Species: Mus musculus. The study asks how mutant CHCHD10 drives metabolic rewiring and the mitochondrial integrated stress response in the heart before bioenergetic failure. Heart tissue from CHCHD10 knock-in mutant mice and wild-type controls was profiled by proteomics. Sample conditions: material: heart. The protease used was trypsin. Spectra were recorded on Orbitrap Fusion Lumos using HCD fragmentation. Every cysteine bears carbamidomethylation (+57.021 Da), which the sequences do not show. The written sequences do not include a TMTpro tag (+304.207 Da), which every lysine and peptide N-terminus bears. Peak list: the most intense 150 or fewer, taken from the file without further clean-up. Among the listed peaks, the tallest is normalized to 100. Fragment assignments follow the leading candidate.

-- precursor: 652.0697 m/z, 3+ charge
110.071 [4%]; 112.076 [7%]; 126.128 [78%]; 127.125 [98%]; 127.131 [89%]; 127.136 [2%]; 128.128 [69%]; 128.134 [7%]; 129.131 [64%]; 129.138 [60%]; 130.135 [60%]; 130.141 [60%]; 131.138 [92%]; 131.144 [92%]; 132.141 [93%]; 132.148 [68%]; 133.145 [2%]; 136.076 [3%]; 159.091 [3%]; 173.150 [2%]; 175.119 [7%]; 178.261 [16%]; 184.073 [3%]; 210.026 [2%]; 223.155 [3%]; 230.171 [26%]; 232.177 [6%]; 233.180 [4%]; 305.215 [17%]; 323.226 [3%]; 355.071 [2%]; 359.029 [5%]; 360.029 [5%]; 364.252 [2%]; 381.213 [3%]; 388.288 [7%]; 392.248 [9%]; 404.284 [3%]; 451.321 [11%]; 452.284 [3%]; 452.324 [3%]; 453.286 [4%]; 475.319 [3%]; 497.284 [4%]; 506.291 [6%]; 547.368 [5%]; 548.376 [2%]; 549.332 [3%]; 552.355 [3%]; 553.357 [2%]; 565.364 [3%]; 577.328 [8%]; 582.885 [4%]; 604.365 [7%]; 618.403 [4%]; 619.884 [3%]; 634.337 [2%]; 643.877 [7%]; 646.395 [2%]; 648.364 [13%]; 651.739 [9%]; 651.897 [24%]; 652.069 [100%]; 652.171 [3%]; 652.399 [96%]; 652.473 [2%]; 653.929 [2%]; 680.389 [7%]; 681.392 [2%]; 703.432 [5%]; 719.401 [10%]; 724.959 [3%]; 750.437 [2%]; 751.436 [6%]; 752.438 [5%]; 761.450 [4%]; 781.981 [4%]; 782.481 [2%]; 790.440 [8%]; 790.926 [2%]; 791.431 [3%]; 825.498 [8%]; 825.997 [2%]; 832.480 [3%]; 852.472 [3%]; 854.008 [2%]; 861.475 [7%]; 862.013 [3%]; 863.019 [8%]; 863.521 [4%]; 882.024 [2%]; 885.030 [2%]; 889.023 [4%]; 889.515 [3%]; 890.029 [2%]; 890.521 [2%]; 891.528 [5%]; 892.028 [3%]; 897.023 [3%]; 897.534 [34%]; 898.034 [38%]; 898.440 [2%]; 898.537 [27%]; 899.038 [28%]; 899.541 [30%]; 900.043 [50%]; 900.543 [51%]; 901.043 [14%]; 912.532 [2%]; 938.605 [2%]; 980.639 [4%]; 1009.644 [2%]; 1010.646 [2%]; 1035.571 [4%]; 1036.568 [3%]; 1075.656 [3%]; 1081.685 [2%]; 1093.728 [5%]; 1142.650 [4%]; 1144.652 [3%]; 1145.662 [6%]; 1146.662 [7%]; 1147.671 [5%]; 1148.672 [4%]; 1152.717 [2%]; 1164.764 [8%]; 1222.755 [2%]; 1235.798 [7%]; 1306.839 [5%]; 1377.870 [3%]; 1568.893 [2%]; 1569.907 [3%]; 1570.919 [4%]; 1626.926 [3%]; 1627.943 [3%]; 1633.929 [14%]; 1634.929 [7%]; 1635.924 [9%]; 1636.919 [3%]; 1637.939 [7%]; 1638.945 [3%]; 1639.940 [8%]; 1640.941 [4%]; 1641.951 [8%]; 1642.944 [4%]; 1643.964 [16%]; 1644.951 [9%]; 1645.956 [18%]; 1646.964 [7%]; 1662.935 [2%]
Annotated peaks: precursor+++ = 652.069, reporter = 127.125, precursor+++ iso1 = 652.399, reporter = 132.141, reporter = 131.144, reporter = 131.138, reporter = 127.131, reporter = 126.128, reporter = 128.128, reporter = 132.148, reporter = 129.131, reporter = 130.135, reporter = 130.141, reporter = 129.138, cleaved tag = 305.215, b4 = 648.364, y1 = 451.321, b5 = 719.401, b1 = 392.248, b6 = 790.440, y5 = 1164.764, b3 = 577.328, reporter = 128.134, y6 = 1235.798, b7 = 861.475, b2 = 506.291, y4 = 1093.728, y7 = 1306.839, y4++ = 547.368, y6++ = 618.403, y3 = 980.639, y5++ = 582.885, y10++ = 781.981, y9++ = 724.959, y8 = 1377.870, y1 iso1 = 452.324, a3 = 549.332, a1 = 364.252, y7++ = 653.929, reporter = 127.136, y10++ iso1 = 782.481, precursor-NH3+++ = 646.395, reporter = 133.145
Ranking:
#1 SNAAAAALD[Dehydrated]KK: 90%
PTMs: dehydration on D9; Matched intensity: 63%; Bonds covered: 9 of 10; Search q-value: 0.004